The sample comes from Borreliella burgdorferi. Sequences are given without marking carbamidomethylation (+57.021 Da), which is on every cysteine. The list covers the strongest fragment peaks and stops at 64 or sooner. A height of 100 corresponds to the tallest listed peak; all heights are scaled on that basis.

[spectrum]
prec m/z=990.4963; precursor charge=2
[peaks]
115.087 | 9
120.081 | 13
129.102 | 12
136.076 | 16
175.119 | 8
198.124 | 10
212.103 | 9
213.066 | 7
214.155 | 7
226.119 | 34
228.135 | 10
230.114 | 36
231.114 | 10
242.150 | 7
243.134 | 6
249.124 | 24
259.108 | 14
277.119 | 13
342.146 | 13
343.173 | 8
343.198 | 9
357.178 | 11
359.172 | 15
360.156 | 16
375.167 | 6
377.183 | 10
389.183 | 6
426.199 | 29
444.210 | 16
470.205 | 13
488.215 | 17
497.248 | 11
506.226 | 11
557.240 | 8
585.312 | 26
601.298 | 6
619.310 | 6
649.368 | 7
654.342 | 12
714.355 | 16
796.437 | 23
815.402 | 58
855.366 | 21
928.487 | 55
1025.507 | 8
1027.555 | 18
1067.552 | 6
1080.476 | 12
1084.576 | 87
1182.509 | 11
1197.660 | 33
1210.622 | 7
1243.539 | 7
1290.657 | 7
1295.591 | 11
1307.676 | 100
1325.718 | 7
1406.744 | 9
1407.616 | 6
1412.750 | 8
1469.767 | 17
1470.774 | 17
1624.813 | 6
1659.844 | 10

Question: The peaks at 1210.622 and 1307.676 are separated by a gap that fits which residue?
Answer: Here the gap is 97.054, a match for proline (P) with its residue mass of 97.053.

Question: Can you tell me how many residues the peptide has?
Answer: Residues: 17.

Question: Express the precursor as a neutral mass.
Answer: 1978.978 Da, found by subtracting 1.00728 from the m/z and multiplying the difference by 2.

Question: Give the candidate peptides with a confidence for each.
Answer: [Acetyl]-ALESMVPGKNDFPYTIR, probability 99%

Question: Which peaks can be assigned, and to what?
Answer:
120.081 imm. F
136.076 imm. Y
175.119 y1
360.156 internal DFP
649.368 y5
654.342 y11^2+
796.437 y6
1025.507 y8
1210.622 y10
1290.657 y11-NH3
1307.676 y11
1406.744 y12
1624.813 y14

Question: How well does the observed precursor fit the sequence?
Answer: By calculation the m/z is 990.4984, which means an error of -2.1 ppm.

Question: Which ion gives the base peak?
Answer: The signal at m/z 1307.676 corresponds to y11, namely the last 11 residues (PGKNDFPYTIR), charge 1+.

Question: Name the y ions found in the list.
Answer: y1, y5, y6, y8, y10, y11, y12 and y14.

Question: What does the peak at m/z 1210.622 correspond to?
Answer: Peak at m/z 1210.622, assigned y10: the last 10 residues (GKNDFPYTIR), charge 1+.